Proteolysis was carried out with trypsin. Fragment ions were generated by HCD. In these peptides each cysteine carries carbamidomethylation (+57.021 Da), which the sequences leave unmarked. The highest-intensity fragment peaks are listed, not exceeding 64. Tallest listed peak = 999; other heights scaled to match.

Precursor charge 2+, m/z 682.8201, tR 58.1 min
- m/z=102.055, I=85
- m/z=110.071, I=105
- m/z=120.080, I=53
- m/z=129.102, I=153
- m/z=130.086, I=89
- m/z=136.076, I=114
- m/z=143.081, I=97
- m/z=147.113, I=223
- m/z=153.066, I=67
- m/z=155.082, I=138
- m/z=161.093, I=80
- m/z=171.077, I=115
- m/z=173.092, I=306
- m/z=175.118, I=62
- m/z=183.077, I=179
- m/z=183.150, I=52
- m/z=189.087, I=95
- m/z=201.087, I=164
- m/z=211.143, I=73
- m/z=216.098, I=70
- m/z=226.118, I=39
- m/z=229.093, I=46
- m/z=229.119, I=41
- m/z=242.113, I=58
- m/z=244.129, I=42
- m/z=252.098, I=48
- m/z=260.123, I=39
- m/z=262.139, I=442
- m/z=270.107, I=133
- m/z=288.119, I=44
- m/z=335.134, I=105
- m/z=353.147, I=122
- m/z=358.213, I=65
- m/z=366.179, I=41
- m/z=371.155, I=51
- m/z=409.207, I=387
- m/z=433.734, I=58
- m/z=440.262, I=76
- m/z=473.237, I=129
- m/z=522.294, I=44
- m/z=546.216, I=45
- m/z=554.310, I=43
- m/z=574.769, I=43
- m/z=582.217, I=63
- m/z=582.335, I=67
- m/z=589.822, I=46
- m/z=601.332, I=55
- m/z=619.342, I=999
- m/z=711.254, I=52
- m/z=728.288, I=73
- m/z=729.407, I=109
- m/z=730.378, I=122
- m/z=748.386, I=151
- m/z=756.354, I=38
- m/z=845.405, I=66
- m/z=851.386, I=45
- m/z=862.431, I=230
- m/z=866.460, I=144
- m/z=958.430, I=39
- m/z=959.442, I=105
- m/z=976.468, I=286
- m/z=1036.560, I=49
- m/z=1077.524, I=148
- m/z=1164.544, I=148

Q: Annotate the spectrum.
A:
147.11  y1 +K
262.14  y2 +D
409.21  y3 +F
522.29  y4 +L
619.34  y5 +P
748.39  y6 +E
862.43  y7 +N
976.47  y8 +N
1077.52  y9 +T
1164.54  y10 +S
201.09  b2 +EA
288.12  b3 +S
129.10  y1-H2O
130.09  y1-NH3
244.13  y2-H2O
601.33  y5-H2O
730.38  y6-H2O
366.18  y6-NH3 2+
845.41  y7-NH3
959.44  y8-NH3
183.08  b2-H2O
270.11  b3-H2O
371.16  b4-H2O
728.29  b7-H2O
102.06  a1
173.09  a2
260.12  a3
161.09  ST-CO internal
171.08  ST-H2O internal
183.15  PL-CO internal
189.09  ST internal
211.14  PL internal
216.10  TN internal
229.09  NN internal
358.21  PLF internal
473.24  PLFD internal
120.08  immonium F

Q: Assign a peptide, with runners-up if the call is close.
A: EASTNNEPLFDK (confidence 99%)

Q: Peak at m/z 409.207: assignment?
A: What appears at m/z 409.207 is y3, namely the last 3 residues (FDK), charge 1+.